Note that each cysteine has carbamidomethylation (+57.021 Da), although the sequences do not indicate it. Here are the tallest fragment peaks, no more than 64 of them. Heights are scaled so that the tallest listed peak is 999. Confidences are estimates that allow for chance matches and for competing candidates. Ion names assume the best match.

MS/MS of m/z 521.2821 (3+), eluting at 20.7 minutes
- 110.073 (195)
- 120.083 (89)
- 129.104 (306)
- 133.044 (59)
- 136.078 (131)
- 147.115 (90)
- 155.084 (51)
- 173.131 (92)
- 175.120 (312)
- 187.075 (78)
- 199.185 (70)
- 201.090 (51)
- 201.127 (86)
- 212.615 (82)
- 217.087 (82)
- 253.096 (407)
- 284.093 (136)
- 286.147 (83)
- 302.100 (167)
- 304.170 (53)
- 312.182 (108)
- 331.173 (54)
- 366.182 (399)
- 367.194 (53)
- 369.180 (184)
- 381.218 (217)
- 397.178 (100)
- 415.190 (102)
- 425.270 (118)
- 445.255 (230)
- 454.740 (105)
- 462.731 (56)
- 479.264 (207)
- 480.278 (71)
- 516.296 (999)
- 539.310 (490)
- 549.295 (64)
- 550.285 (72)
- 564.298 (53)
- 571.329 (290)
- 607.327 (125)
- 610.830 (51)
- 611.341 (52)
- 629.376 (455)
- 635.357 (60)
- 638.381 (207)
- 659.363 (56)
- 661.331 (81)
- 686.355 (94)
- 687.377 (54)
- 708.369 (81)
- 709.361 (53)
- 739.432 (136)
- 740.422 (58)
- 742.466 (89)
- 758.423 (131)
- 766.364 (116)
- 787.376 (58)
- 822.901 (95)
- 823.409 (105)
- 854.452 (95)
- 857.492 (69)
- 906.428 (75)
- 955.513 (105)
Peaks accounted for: 175.12: y1 +R | 312.18: y2 +H | 425.27: y3 +L | 539.31: y4 +N | 638.38: y5 +V | 739.43: y6 +T | 854.45: y7 +D | 955.51: y8 +T | 253.10: b2 +DH | 366.18: b3 +L | 479.26: b4 +I | 607.33: b5 +Q | 304.17: b5++ | 708.37: b6 +T | 823.41: b7 +D | 462.73: b8++ +T | 906.43: b8-H2O | 110.07: imm. H
Suggested sequence: DHLIQTDTVNLHR [99%]
Monoisotopic mass: 1560.8009 Da | Mass error: +15.1 ppm | Share of listed intensity explained: 36% | Bonds covered: 11 of 12 | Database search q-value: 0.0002 | From protein: Ras-related protein Rab-9A (RAB9A, P51151) | Position in protein: 180-192 | Species: Homo sapiens | Peptide ends: one end was not made by the enzyme | Order taken from the database: D1-H2

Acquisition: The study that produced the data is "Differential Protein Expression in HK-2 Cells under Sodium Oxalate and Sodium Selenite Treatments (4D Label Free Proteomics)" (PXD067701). The analysed material came from Homo sapiens. Urea lysis, FASP trypsin digestion; nanoLC (EASY nLC 1200, 30 cm C18, 150 min gradient) on Q Exactive HF-X, data-dependent acquisition, HCD top 60. Sample conditions: strain: HK-2; material: cells. Proteins were subjected to digestion with trypsin. Fragmentation | HCD.